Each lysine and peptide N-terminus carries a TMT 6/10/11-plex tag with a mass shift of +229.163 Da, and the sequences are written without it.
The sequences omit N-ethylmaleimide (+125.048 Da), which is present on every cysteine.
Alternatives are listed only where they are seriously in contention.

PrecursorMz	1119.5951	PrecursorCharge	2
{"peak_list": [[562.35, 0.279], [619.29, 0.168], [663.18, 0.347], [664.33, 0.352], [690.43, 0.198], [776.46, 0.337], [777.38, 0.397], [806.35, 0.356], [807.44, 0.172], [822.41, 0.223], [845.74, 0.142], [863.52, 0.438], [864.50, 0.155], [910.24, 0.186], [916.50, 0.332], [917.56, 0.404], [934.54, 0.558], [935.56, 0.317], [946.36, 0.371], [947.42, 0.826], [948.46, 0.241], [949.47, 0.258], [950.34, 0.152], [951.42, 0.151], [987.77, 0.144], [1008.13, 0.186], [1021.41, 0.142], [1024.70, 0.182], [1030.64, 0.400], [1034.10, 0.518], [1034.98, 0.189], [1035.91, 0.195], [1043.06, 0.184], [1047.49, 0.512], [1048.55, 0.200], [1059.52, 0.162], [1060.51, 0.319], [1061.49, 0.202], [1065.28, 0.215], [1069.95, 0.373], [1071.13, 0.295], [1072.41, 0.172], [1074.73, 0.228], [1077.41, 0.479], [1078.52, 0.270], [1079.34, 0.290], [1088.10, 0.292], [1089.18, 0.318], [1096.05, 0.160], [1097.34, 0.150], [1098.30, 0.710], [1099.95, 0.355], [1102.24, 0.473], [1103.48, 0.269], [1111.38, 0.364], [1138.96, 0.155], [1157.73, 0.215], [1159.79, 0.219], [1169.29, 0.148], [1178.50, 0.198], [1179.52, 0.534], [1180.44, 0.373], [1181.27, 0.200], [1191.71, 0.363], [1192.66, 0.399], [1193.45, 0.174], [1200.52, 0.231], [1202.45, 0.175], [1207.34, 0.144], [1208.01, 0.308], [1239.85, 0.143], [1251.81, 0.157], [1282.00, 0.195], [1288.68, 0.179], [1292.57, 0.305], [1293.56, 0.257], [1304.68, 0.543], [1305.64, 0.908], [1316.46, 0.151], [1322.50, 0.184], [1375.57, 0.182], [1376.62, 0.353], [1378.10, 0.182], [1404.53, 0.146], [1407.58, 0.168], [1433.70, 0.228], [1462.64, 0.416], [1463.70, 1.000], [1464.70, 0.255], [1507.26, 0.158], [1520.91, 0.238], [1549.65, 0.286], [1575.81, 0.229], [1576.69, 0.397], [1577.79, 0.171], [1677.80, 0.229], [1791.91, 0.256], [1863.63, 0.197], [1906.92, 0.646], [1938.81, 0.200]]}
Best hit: AFNTISAWALQSGTLDASR, very strong, 99%
PTMs: only the fixed ones
Calculated monoisotopic mass: 2237.1643 Da
Mass error: +5.1 ppm
Share of listed intensity explained: 20%
Bond coverage: 9 of 18
Species: Mus musculus
Ion assignments: 562.35 = b3 | 776.46 = b5 | 806.35 = y8 | 807.44 = y8 isotope | 863.52 = b6 | 864.50 = b6 isotope | 916.50 = b7-H2O | 934.54 = b7 or y9 | 1047.49 = y10 | 1048.55 = y10 isotope | 1191.71 = b9 | 1304.68 = y12 | 1375.57 = y13 | 1462.64 = y14 | 1575.81 = y15 | 1576.69 = b13 | 1577.79 = b13 isotope | 1677.80 = b14

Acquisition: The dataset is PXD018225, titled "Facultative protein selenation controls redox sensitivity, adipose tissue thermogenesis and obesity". Species: Mus musculus. Digested with trypsin. The instrument in this experiment was LTQ Orbitrap Velos; ions were fragmented by CID. Low-resolution MS/MS; allow 0.5 m/z on fragment masses.